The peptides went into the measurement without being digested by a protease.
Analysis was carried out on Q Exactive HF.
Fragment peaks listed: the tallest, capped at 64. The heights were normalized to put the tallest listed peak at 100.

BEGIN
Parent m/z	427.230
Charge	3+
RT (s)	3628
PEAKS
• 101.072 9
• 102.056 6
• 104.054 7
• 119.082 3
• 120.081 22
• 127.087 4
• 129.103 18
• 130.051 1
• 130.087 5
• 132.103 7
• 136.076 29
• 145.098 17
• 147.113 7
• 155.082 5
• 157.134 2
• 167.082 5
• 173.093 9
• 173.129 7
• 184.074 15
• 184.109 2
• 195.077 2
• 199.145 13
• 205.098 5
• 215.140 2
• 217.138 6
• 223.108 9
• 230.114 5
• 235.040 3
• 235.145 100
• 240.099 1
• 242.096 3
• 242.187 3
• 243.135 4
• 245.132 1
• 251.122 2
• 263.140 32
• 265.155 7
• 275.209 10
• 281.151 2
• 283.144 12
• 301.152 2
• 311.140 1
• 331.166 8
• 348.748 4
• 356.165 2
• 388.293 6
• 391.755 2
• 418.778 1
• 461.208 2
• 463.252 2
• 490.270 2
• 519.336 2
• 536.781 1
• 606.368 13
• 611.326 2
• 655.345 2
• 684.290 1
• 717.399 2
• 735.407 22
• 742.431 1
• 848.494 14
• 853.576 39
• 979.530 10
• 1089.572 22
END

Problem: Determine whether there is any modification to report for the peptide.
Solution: Nope.

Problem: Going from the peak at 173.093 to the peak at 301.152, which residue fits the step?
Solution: Gap 128.059: glutamine (Q), residue mass 128.059.

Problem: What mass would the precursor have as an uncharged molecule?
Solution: 1278.668 Da [(m/z − 1.00728) × 3].

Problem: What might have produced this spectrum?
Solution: ATQMLESMIKK (prob. 99%)

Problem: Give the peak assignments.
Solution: 101.072 -> Q immonium | 102.056 -> E immonium | 104.054 -> M immonium | 129.103 -> y1-H2O | 130.087 -> y1-NH3 | 145.098 -> a2 | 147.113 -> y1 | 155.082 -> b2-H2O | 173.093 -> b2 | 275.209 -> y2 | 283.144 -> b3-H2O | 301.152 -> b3 | 388.293 -> y3 | 461.208 -> int. MLES | 490.270 -> y8²⁺ | 519.336 -> y4 | 606.368 -> y5 | 717.399 -> y6-H2O | 735.407 -> y6 | 848.494 -> y7 | 979.530 -> y8

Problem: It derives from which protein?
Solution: Pyruvate kinase PKM (PKM, P14618), residues 327 to 337.

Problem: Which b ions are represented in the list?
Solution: b2 and b3.